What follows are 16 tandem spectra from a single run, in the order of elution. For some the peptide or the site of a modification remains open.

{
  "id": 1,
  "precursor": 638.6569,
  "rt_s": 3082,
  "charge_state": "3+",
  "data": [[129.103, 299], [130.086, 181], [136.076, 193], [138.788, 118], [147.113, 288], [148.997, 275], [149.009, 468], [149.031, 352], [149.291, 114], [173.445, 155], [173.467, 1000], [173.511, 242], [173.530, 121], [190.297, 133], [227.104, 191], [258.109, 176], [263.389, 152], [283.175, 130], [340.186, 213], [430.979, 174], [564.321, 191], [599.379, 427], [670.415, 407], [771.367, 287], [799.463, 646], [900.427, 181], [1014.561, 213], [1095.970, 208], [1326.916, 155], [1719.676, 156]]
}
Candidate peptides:
1. RKNQDEESQEAPELLK (prob. 90%)
Peak labels:
  129.103 y1-H2O+
  130.086 y1-NH3+
  147.113 y1+
  340.186 internal PEL
  599.379 y5+
  670.415 y6+
  771.367 b6+
  799.463 y7+
  900.427 b7+
  1014.561 y9+

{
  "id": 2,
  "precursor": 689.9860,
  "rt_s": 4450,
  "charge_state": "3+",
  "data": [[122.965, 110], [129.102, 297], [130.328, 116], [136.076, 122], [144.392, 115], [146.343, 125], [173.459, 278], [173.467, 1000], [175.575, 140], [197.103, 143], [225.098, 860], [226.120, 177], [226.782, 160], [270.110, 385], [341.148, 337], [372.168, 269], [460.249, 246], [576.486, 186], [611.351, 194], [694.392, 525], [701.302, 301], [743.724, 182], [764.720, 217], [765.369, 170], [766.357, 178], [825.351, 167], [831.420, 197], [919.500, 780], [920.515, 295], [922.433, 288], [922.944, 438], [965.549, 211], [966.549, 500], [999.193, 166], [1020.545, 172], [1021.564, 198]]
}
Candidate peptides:
1. SHFEC(cm)EKETPQSLAFTR (prob. 90%)
Peak labels:
  197.103 a2+
  225.098 b2+
  372.168 b3+
  460.249 y8++
  694.392 y6+
  919.500 y8+
  922.433 y15++
  1020.545 y9+

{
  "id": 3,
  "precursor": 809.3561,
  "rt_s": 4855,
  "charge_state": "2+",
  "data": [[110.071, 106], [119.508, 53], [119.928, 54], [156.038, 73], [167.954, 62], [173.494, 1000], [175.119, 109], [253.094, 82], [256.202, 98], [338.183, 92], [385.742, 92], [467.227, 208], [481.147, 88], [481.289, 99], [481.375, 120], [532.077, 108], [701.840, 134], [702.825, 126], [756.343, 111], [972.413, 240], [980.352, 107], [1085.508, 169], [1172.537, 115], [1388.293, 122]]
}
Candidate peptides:
1. DTQTSITDSC(cm)AVYR (prob. 90%)
Peak labels:
  175.119 y1+
  338.183 y2+
  756.343 y6+
  972.413 y8+
  1085.508 y9+
  1172.537 y10+

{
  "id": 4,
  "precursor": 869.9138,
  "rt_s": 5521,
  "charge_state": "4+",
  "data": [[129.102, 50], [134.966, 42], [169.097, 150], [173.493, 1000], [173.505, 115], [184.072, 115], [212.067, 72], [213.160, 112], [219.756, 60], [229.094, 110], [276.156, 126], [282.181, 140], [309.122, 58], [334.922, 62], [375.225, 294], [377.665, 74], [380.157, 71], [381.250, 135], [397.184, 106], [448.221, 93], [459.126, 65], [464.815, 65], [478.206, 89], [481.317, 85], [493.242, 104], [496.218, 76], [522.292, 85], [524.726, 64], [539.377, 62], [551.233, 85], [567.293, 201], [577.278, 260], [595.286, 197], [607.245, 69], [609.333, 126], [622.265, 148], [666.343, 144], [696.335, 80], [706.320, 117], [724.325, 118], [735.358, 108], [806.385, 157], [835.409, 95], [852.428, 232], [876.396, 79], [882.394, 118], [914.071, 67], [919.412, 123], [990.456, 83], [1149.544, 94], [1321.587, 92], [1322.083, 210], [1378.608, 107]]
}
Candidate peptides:
1. NNPAIVIIGNNGQIHYDHQNDGASQALASC(cm)QR (prob. 90%)
Peak labels:
  212.067 b2-NH3+
  229.094 b2+
  282.181 internal PAI
  309.122 b3-NH3+
  380.157 b4-NH3+
  381.250 internal PAIV
  397.184 b4+
  493.242 b5-NH3+
  551.233 y4+
  609.333 b6+
  622.265 y5+
  735.358 y6+
  806.385 y7+
  1149.544 y11+
  1321.587 y24++
  1322.083 y24++ 13C
  1378.608 y13+

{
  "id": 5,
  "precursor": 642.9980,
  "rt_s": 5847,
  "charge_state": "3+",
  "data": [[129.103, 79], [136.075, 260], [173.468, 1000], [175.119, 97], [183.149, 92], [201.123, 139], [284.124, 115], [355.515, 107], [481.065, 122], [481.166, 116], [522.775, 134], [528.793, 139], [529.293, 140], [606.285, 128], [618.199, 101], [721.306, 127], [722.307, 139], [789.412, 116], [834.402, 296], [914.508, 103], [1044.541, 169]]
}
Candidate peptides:
1. SVTIQAPGEPLLDNESTR (prob. 90%)
Peak labels:
  175.119 y1+
  284.124 internal PGE
  522.775 y9++
  529.293 b5+
  606.285 y5+
  721.306 y6+
  834.402 y7+
  1044.541 y9+

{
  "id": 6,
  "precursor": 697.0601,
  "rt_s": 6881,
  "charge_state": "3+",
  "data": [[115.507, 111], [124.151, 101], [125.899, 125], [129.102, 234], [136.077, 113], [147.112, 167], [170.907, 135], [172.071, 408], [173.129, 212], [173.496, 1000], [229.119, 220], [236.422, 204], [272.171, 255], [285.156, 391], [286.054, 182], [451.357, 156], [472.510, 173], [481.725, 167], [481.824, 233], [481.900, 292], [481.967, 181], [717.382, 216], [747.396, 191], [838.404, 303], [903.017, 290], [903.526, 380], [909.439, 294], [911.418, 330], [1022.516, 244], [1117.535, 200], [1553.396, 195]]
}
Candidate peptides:
1. NGLSLAALKKALAAGGYDVEK (prob. 90%)
Peak labels:
  129.102 y1-H2O+
  136.077 Y immonium
  147.112 y1+
  172.071 b2+
  285.156 b3+
  838.404 y8+
  903.017 y18++
  903.526 y18++ 13C
  909.439 y9+
  1022.516 y10+

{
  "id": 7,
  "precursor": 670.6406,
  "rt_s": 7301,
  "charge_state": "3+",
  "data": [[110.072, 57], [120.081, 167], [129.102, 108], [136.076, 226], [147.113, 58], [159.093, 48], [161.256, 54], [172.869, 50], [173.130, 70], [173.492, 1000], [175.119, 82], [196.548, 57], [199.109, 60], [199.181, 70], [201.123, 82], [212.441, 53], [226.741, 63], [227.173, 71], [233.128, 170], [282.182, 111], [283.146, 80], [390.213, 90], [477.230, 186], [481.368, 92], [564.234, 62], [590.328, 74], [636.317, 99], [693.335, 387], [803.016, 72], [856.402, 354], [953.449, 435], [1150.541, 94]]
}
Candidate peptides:
1. LSVAC(cm)FYGGTPYGGQFER (prob. 90%)
Peak labels:
  120.081 F immonium
  136.076 Y immonium
  173.130 a2+
  175.119 y1+
  199.109 internal TP
  201.123 b2+
  282.182 b3-H2O+
  477.230 y8++
  636.317 y5+
  693.335 y6+
  856.402 y7+
  953.449 y8+
  1150.541 y11-H2O+

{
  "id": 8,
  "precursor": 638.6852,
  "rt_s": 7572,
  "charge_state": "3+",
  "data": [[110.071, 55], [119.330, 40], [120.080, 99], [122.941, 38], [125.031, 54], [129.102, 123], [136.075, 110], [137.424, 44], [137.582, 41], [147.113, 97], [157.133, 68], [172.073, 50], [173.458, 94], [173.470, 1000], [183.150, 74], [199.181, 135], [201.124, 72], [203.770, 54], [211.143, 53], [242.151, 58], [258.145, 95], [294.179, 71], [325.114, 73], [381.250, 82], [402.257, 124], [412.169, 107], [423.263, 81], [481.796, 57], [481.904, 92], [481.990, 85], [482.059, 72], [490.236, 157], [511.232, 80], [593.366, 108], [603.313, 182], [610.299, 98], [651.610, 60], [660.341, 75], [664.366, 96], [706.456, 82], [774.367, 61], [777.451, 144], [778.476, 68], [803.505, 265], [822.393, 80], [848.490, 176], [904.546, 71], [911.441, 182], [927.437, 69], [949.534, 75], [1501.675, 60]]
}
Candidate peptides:
1. C(cm)LHVVTEAVTPLGIYLK (prob. 99%)
Peak labels:
  110.071 H immonium
  129.102 y1-H2O+
  136.075 Y immonium
  147.113 y1+
  381.250 internal PLGI
  402.257 y7++
  412.169 b3+
  423.263 y3+
  511.232 b4+
  593.366 y5+
  610.299 b5+
  706.456 y6+
  803.505 y7+
  822.393 b7-H2O+
  904.546 y8+
  911.441 b8+

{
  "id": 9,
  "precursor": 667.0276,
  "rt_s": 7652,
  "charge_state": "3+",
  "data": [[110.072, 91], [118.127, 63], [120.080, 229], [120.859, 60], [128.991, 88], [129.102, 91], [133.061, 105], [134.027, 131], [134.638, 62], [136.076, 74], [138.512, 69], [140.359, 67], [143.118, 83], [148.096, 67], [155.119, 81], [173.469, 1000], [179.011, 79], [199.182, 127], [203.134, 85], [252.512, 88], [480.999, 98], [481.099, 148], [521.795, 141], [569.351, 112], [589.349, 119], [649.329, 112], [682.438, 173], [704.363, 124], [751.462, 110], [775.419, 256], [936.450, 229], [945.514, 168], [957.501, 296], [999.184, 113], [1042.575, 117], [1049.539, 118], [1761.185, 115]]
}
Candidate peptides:
1. RWLLLC(cm)NPGLADTIVEK (prob. 90%)
Peak labels:
  129.102 y1-H2O+
  521.795 y10++
  569.351 b4+
  589.349 y5+
  682.438 b5+
  775.419 y7+
  945.514 y9+
  957.501 b7+
  1042.575 y10+

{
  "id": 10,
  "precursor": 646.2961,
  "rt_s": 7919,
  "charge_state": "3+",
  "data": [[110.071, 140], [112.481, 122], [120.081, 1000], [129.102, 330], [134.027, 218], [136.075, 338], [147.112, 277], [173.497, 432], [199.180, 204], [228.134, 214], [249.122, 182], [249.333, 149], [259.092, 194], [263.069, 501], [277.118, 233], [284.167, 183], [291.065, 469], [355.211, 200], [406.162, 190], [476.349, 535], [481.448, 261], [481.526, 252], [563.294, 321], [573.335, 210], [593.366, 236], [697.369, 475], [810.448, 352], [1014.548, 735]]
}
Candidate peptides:
1. C(cm)EFEEVQGFLDQVAHK (prob. 90%)
Peak labels:
  110.071 H immonium
  120.081 F immonium
  129.102 y1-H2O+
  134.027 a1+
  147.112 y1+
  228.134 internal VQ
  249.122 internal EF-CO
  259.092 internal EE
  263.069 a2+
  277.118 internal EF
  284.167 y2+
  291.065 b2+
  355.211 y3+
  406.162 internal EFE
  563.294 y10-NH3++
  697.369 y6+
  810.448 y7+
  1014.548 y9+

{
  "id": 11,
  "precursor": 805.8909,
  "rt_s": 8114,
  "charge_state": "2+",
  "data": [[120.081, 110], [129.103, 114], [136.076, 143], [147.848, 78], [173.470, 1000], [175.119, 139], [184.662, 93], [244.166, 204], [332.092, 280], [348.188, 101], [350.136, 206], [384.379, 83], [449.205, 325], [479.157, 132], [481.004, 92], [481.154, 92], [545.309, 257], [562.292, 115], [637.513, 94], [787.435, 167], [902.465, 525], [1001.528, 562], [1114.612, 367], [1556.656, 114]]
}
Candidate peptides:
1. C(cm)TSFLVDELGVVDR (prob. 90%)
Peak labels:
  120.081 F immonium
  175.119 y1+
  332.092 b3-H2O+
  479.157 b4-H2O+
  545.309 y5+
  787.435 y7+
  902.465 y8+
  1001.528 y9+
  1114.612 y10+

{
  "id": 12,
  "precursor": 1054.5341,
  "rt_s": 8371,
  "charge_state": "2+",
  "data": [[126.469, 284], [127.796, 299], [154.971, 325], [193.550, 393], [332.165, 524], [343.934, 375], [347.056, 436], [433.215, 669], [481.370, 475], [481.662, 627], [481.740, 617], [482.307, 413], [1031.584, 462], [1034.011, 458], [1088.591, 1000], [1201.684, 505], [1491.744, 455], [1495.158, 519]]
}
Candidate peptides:
1. TALM(ox)LAC(cm)EIGSSNAVEALIK (prob. 90%)
Peak labels:
  332.165 internal ALM(ox)
  433.215 b4+
  1031.584 y10+
  1088.591 y11+
  1201.684 y12+
  1491.744 y14+

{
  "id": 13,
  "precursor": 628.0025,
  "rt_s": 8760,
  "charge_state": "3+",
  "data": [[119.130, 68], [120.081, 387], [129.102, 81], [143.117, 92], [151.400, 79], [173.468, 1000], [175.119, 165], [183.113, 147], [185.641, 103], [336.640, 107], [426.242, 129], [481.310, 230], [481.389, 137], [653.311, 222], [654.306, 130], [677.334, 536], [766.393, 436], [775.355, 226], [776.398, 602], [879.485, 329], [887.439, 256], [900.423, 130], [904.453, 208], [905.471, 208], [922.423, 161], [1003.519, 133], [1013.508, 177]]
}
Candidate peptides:
1. ILC(cm)HQLLVQVC(cm)DLLR (prob. 99%)
Peak labels:
  175.119 y1+
  653.311 b5+
  677.334 y5+
  766.393 b6+
  776.398 y6+
  879.485 b7+
  887.439 y7-NH3+
  904.453 y7+
  1003.519 y8+

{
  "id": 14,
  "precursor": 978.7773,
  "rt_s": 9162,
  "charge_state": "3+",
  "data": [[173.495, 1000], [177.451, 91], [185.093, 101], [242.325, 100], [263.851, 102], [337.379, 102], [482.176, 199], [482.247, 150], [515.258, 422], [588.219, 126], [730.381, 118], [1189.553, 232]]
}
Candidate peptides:
1. PSASC(cm)DTLLDDIEDIVSQEDSKPQDR (prob. 60%)
Peak labels:
  185.093 b2+
  515.258 y4+
  730.381 y6+
  1189.553 y10+

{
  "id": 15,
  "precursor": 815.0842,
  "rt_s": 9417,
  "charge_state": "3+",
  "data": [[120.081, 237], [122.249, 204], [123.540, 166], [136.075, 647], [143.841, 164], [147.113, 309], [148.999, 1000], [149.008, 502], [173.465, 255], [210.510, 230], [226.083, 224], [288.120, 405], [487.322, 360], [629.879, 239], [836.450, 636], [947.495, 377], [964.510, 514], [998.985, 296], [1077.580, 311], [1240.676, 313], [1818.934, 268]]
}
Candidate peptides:
1. ADTFLGIENLEYLQADYNLIK (prob. 90%)
Peak labels:
  120.081 F immonium
  136.075 Y immonium
  147.113 y1+
  288.120 b3+
  487.322 y4+
  836.450 y7+
  947.495 y8-NH3+
  964.510 y8+
  1077.580 y9+

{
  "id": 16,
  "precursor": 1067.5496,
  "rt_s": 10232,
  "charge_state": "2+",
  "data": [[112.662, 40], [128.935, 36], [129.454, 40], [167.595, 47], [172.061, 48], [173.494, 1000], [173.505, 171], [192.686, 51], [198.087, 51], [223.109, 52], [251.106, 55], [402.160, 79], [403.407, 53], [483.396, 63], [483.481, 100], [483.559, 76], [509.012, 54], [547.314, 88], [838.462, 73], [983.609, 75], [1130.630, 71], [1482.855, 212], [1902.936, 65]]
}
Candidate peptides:
1. SYGSQEPLAALLEEVITDAK (prob. 60%)
Peak labels:
  223.109 a2+
  251.106 b2+
  547.314 y5+
  1130.630 y10+
  1482.855 y14+

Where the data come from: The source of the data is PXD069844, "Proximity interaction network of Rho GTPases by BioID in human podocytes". The biological source of the sample is Homo sapiens. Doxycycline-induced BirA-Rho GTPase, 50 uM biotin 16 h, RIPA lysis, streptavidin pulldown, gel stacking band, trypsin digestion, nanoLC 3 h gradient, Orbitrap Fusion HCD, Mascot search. Protein cleavage by trypsin. For these measurements the instrument was Orbitrap Fusion.